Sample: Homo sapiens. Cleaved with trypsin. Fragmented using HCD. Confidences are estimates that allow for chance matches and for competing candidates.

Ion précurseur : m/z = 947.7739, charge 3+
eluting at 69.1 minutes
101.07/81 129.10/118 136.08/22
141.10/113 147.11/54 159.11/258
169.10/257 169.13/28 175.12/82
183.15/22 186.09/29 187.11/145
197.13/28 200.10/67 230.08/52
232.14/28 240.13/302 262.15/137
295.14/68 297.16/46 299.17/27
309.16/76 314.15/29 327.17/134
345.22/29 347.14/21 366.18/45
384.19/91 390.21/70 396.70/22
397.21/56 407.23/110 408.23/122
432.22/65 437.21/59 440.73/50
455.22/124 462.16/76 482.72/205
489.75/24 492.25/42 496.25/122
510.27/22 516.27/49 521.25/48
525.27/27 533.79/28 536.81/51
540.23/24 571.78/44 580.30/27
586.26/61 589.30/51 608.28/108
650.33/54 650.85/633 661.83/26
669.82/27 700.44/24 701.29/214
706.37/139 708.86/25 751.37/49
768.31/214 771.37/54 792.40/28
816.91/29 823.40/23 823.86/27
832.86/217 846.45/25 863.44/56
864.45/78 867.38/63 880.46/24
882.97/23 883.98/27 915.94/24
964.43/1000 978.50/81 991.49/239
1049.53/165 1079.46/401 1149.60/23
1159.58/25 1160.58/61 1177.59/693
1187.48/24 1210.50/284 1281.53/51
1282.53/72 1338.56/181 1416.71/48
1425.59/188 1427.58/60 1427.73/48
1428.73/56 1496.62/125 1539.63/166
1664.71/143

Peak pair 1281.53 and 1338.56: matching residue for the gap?
Difference 57.03, in line with glycine (G) (residue mass 57.02).

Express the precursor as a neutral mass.
The calculation (m/z − 1.00728) × 3 returns 2840.300 Da.

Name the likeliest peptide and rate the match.
SVPAHGTTLNAQPAASGAMDPVC[+57.0215]SMQSR
Confidence: near certain, 99%
Runners-up: n/a

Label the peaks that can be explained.
101.07 (imm. Q) | 159.11 (a(2)) | 169.10 (b(2)-18) | 169.13 (int(VP-28)) | 175.12 (y(1)) | 186.09 (int(NA)) | 187.11 (b(2)) | 197.13 (int(VP)) | 200.10 (int(AQ)) | 240.13 (int(PAA)) | 262.15 (y(2)) | 297.16 (int(AQP)) | 299.17 (int(LNA)) | 314.15 (int(NAQ)) | 327.17 (int(PAAS)) | 347.14 (int(VC[+57.0215]S)) | 384.19 (int(PAASG)) | 390.21 (y(3)) | 455.22 (int(PAASGA)) | 482.72 (y(8)^2) | 489.75 (b(10)^2) | 492.25 (b(5)) | 516.27 (b(11)-18^2) | 521.25 (y(4)) | 525.27 (b(11)^2) | 540.23 (y(9)^2) | 580.30 (b(12)-18^2) | 589.30 (b(12)^2) | 608.28 (y(5)) | 650.33 (b(7)) | 708.86 (b(15)^2) | 751.37 (b(8)) | 768.31 (y(6)) | 823.86 (y(16)-18^2) | 832.86 (y(16)^2) | 846.45 (b(9)-18) | 864.45 (b(9)) | 867.38 (y(7)) | 964.43 (y(8)) | 978.50 (b(10)) | 1049.53 (b(11)) | 1079.46 (y(9)) | 1149.60 (a(12)) | 1159.58 (b(12)-18) | 1160.58 (b(12)-17) | 1177.59 (b(12)) | 1210.50 (y(10)) | 1281.53 (y(11)) | 1282.53 (y(11) M+1) | 1338.56 (y(12)) | 1416.71 (b(15)) | 1425.59 (y(13)) | 1496.62 (y(14)) | 1664.71 (y(16))

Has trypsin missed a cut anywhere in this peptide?
Missed sites: 0.

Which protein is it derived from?
Ataxin-7 (ATXN7, O15265), residues 617 to 644.